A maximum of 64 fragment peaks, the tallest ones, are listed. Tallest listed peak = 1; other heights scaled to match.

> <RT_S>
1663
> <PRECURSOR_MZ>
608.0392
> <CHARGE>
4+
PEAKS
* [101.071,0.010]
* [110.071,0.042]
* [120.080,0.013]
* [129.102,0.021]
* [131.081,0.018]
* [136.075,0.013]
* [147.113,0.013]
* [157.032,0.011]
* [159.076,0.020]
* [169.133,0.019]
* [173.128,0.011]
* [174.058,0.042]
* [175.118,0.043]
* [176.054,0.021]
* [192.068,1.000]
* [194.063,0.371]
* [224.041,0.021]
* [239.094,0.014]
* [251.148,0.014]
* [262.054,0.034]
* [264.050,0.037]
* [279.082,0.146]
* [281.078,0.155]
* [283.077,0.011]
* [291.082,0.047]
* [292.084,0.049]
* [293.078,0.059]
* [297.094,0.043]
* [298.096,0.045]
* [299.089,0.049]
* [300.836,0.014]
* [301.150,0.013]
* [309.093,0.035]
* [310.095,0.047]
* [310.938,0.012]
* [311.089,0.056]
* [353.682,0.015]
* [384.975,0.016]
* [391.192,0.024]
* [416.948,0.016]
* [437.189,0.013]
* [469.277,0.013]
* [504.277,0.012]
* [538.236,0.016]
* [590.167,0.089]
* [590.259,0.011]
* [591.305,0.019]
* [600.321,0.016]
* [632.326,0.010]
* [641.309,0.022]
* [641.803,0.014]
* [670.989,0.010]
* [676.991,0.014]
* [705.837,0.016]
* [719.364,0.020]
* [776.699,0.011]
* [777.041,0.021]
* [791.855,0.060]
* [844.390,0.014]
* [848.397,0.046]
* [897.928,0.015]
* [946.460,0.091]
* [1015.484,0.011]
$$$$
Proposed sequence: TGNQHPVLGDEYRQDGASLTDR (high, 99%)
Mods: none; Chemical formula: C100H157N33O38; Share of listed intensity explained: 16%; Stretches of unproven order: N3-Q4, G9-D10, Y12-D15, G16-A17, T20-D21
Peaks accounted for: Imm-Q = 101.071 | Imm-H = 110.071 | a2 = 131.081 | Imm-Y = 136.075 | b2 = 159.076 | y1 = 175.118 | y3 = 391.192 | y4 = 504.277 | b5 = 538.236 | y5 = 591.305 | y11²⁺ = 641.309 | y18³⁺ = 676.991 | y12²⁺ = 705.837 | y7 = 719.364 | y21³⁺ = 776.699 | y14²⁺ = 791.855 | y15²⁺ = 848.397 | y16²⁺ = 897.928 | y17²⁺ = 946.460

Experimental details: Digestion was done with trypsin. Instrument | Q Exactive HF.